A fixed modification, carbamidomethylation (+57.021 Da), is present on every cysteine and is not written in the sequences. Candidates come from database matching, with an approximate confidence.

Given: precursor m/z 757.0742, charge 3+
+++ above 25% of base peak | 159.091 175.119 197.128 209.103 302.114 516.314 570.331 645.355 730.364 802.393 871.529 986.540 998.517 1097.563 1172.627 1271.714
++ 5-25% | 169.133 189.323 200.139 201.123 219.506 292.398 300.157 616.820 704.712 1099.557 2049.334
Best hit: KEVESQTPVVWDILEEVIR - 90%
PTMs: none; Error: +0.3 ppm; Cleavages seen: 8 of 18; Protein: DNA-directed RNA polymerase subunit beta' (rpoC, Q1LI21); Observed mass: 2268.201 Da; Order taken from the database: K1-T7, P8-V9, E16-I18
Fragment matches: 159.09 W immonium, 169.13 int(PV-CO), 175.12 y1, 197.13 int(PV), 302.11 int(WD), 516.31 y4, 645.36 y5, 802.39 b7, 871.53 y7, 986.54 y8, 998.52 b9, 1172.63 y9, 1271.71 y10

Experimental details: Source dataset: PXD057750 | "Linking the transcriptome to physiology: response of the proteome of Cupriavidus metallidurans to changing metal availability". Source species: Cupriavidus metallidurans CH34. The sample: medium: Tris-buffered mineral salt medium with sodium gluconate. The proteins had been digested by trypsin. The instrument was Orbitrap Exploris 480, and the fragmentation method was HCD.